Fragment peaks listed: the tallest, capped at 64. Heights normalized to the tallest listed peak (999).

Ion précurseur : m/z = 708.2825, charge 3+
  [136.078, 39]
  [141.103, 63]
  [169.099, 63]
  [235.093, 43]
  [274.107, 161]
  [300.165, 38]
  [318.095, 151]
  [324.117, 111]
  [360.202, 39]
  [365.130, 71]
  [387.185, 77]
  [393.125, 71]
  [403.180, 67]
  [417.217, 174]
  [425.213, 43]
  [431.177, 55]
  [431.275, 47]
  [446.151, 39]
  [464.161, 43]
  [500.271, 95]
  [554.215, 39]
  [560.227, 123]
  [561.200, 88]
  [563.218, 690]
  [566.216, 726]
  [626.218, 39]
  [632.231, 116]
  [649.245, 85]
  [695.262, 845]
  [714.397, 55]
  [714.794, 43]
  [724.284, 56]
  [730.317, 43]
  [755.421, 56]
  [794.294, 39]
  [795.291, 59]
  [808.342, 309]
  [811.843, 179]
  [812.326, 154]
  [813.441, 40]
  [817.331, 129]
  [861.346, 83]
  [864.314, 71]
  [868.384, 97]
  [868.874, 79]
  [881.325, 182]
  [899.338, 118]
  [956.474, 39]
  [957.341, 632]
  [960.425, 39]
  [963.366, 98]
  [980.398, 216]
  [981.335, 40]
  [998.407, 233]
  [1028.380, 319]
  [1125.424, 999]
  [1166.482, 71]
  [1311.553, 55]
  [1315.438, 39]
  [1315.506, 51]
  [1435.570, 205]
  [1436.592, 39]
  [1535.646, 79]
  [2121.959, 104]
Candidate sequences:
1. SC(+45.99)GVANAYSVPAC(+45.99)LEC(+45.99)GNAR: firm
Modified residues: methylthio (MMTS) blocking on C2, methylthio (MMTS) blocking on C13 and methylthio (MMTS) blocking on C16; Monoisotopic mass: 2121.8233 Da; Share of listed intensity explained: 71%; Cleavages seen: 13 of 19; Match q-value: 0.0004; Source protein: RanBP2-type domain-containing protein (Tb10.70.1120, Q38B22); Species: Trypanosoma brucei; Observed mass: 2121.826 Da; Order not shown by the fragments: S1-V4, N6-A7, N18-R20
Annotated peaks: 136.08 -> immonium Y, 141.10 -> int(PA-CO), 169.10 -> int(PA), 318.10 -> int(PAC(+45.99)), 360.20 -> y3, 365.13 -> a4, 393.13 -> b4, 417.22 -> y4, 431.18 -> int(PAC(+45.99)L), 446.15 -> b5-H2O, 464.16 -> b5, 554.22 -> y10-H2O(2+), 560.23 -> int(PAC(+45.99)LE), 563.22 -> y10(2+), 566.22 -> y5, 649.25 -> b7, 695.26 -> y6, 794.29 -> b8-H2O, 795.29 -> b8-NH3, 808.34 -> y7, 881.33 -> b9-H2O, 899.34 -> b9, 957.34 -> y8, 980.40 -> b10-H2O, 998.41 -> b10, 1028.38 -> y9, 1125.42 -> y10, 1166.48 -> b12, 1311.55 -> y12, 1315.51 -> b13

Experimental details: Species: Trypanosoma brucei. Sample details: genotype: PIH1D1 RNAi knockdown. Proteins were digested with trypsin. The measurements were made on TripleTOF 5600.